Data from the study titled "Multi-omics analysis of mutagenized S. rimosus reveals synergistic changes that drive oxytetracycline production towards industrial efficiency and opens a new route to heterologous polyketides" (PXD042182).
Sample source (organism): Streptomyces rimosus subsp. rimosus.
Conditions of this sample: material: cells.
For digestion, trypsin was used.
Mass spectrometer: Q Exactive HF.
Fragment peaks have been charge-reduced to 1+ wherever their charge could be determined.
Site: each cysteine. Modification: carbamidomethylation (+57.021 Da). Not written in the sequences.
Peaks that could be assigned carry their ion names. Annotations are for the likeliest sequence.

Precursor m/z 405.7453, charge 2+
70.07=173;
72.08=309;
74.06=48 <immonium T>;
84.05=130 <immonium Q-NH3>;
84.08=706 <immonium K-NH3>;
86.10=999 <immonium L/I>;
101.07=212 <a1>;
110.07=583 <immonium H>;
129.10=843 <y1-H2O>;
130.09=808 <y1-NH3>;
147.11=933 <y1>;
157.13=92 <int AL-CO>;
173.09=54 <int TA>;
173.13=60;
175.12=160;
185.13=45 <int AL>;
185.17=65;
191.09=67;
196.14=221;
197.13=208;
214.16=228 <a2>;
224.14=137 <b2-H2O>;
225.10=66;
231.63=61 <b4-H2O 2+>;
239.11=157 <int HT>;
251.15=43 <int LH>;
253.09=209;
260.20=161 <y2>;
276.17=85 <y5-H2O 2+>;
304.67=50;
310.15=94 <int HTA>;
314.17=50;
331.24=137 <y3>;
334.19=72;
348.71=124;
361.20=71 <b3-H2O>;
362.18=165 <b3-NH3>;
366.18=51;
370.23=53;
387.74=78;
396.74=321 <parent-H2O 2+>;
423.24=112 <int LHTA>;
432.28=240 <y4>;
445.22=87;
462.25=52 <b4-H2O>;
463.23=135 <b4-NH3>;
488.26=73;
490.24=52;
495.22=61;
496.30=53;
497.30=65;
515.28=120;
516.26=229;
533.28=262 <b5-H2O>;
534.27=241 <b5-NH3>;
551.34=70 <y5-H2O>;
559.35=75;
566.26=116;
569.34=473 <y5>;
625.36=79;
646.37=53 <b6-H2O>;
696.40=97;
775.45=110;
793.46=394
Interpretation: QLHTALK
Probability correct: 99%
Close rivals: n/a
Modified residues: none
Monoisotopic mass: 809.4759 Da
Explained intensity: 71%
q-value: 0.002
Protein: Large ribosomal subunit protein bL21 (rplU, A0ABY3Z751)
Location: 91-97
Organism: Streptomyces rimosus
Residues whose order the peaks leave open: Q1-L2